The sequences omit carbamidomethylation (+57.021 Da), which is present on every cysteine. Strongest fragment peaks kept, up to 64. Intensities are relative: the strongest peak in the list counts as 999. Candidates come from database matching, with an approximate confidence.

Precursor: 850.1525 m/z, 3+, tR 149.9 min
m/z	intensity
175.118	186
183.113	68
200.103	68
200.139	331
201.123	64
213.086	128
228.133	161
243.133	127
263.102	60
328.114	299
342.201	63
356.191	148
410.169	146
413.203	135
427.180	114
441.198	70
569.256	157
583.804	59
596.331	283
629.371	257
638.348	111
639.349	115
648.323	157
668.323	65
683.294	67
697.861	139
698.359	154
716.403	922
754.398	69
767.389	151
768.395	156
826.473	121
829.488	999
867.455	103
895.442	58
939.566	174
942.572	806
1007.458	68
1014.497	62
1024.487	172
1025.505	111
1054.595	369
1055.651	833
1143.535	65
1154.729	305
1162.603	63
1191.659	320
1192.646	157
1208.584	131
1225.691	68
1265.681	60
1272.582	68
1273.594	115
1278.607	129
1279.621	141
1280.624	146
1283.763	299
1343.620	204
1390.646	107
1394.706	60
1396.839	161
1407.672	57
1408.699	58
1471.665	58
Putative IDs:
- VPDDIQNLEKLEVLILSNNLLR (99%)
Modified residues: none | Elemental formula: C113H194N30O36 | Error: +3.3 ppm | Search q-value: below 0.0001 | Protein: Leucine-rich repeat protein soc-2 homolog (MEDL_48890, A0A8S3U0Z1) | Position in protein: 457-478 | Species: Mytilus edulis | Precursor neutral mass: 2547.436 Da | Order not fixed by the main ion series: V1-D4, I5-Q6, N7-L8, N18-L21
Annotation: 175.12: y1 +R; 629.37: y5; 716.40: y6 +S; 829.49: y7 +L; 942.57: y8 +I; 1055.65: y9 +L; 1154.73: y10 +V; 1283.76: y11 +E; 1396.84: y12 +L; 427.18: b4; 668.32: b6 +IQ; 895.44: b8 +NL; 1024.49: b9 +E; 1265.68: b11 +KL; 1394.71: b12 +E; 697.86: b12^2+; 1007.46: b9-NH3; 867.46: a8; 183.11: LS-H2O internal; 200.14: NL-CO internal; 201.12: LS internal; 213.09: PD internal; 228.13: NL internal; 243.13: LE internal; 328.11: PDD internal; 342.20: LEV internal; 356.19: IQN internal; 441.20: PDDI internal; 569.26: PDDIQ internal; 683.29: PDDIQN internal; 698.36: b12^2+ isotope

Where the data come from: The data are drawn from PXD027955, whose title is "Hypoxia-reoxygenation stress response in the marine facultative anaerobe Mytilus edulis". The biological source of the sample is Mytilus edulis. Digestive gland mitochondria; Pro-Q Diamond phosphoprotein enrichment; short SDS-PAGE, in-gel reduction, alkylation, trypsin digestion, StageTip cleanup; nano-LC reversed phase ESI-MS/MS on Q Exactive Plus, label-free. Proteins were subjected to digestion with trypsin.